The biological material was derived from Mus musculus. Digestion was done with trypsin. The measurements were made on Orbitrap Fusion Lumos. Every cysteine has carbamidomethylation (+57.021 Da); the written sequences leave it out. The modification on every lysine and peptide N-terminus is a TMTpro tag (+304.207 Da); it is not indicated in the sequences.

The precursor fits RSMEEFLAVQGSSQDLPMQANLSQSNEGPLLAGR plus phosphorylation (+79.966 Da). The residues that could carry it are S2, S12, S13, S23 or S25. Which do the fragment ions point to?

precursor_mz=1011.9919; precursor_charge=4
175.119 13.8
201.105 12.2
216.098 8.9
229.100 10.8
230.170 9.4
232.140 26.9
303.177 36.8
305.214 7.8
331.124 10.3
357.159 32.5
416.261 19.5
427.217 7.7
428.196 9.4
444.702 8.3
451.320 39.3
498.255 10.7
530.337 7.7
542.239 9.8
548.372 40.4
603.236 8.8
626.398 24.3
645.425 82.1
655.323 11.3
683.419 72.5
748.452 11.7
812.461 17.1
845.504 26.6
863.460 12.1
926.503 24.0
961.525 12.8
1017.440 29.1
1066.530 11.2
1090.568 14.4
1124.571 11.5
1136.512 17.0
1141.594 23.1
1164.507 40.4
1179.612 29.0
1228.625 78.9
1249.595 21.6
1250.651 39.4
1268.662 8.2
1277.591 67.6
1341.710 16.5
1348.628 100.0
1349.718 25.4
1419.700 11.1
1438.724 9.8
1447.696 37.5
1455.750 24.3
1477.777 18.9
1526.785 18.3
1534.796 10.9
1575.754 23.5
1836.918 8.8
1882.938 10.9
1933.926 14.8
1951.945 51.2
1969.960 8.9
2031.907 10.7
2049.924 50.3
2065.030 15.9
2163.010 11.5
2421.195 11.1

Site: S2. Peptide: RS(ph)MEEFLAVQGSSQDLPMQANLSQSNEGPLLAGR. S2, not S12, is consistent with b6 at 1164.507, b7 at 1277.591 and b8 at 1348.628. Localization to S2 is in line with b6 at 1164.507, b7 at 1277.591 and b8 at 1348.628; localization to S13 is not. The ion evidence from y12 at 1228.625, b7 at 1277.591 and b8 at 1348.628 matches a modified S2 and not a modification on S23.

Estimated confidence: 99%
Fragment annotation: 175.119 y1, 232.140 y2, 303.177 y3, 416.261 y4, 626.398 y6, 683.419 y7, 812.461 y8, 926.503 y9, 1141.594 y11, 1228.625 y12, 1341.710 y13, 1455.750 y14, 1526.785 y15, 1882.938 y18, 444.702 b4^2, 1017.440 b5, 1164.507 b6, 1277.591 b7, 1348.628 b8, 1447.696 b9, 1575.754 b10, 2049.924 b15, 2163.010 b16, 1124.571 y11-17, 1438.724 y14-17, 530.337 b2-98, 1066.530 b6-98, 1179.612 b7-98, 1250.651 b8-98, 1349.718 b9-98, 1477.777 b10-98, 1534.796 b11-98, 1836.918 b14-98, 1951.945 b15-98, 2031.907 b15-18, 2065.030 b16-98, 2421.195 b19-98, 1136.512 a6, 1249.595 a7, 1419.700 a9, 201.105 int. PM-28, 216.098 int. SQ, 229.100 int. PM, 331.124 int. SQD, 357.159 int. PMQ, 428.196 int. PMQA, 542.239 int. PMQAN, 655.323 int. PMQANL, 305.214 intact tag